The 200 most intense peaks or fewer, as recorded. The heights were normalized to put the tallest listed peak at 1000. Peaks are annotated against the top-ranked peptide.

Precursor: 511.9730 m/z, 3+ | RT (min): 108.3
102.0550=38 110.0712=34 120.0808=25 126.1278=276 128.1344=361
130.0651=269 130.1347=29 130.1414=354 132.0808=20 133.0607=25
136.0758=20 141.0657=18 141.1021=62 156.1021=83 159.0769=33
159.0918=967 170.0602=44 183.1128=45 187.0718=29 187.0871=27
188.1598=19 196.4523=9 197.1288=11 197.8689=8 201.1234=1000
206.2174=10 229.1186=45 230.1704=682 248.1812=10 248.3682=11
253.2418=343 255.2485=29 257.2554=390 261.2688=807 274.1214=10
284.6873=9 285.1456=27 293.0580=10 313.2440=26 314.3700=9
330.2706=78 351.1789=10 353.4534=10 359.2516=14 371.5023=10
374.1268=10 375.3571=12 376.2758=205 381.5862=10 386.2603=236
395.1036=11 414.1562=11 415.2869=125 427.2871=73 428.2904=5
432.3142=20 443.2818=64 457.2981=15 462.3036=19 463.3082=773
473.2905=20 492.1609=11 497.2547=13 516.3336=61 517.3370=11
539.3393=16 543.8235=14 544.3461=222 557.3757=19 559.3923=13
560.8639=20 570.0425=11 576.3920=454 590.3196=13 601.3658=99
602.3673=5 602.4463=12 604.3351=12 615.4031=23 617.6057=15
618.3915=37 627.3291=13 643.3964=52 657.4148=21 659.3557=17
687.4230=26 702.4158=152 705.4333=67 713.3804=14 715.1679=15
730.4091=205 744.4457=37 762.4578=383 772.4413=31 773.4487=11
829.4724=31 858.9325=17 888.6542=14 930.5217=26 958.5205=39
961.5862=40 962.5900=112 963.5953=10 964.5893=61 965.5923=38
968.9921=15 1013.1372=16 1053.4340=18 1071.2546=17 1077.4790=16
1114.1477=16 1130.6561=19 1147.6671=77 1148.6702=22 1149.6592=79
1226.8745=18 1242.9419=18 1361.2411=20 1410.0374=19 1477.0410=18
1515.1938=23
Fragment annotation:
376.28  y1
463.31  y2
576.39  y3
705.43  y4
762.46  y5
229.12  b2
829.47  b5
958.52  b6
359.25  y1-17
687.42  y4-18
744.45  y5-18
201.12  a2
930.52  a6
159.08  int GE-28
187.07  int GE
415.29  int K[+229.1629]G
544.35  int WK[+229.1629]
601.37  int WK[+229.1629]G
657.41  int K[+229.1629]GEI
730.41  int WK[+229.1629]GE
102.06  immonium E
159.09  immonium W
230.17  whole tag
126.13  reporter
128.13  reporter
130.13  reporter
130.14  reporter
602.37  int WK[+229.1629]G iso1
Candidate: DIWK[+229.1629]GEISK[+229.1629] (prob. 99%)
Calculated monoisotopic mass: 1532.8968 Da | Precursor mass error: +0.2 ppm | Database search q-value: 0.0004 | Organism: Mytilus galloprovincialis | Observed mass: 1532.897 Da

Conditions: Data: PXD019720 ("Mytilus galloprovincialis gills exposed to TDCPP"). The sample material stems from Mytilus galloprovincialis. Recorded for this sample: run type: fraction series; material: gills; mixed conditions: control, solvent control (acetone) and TDCPP 10 µg/L at 7 and 28 days; extract: high pH reversed-phase peptide fraction; fraction: fraction 4. enzyme=trypsin. MS used: LTQ Orbitrap Elite.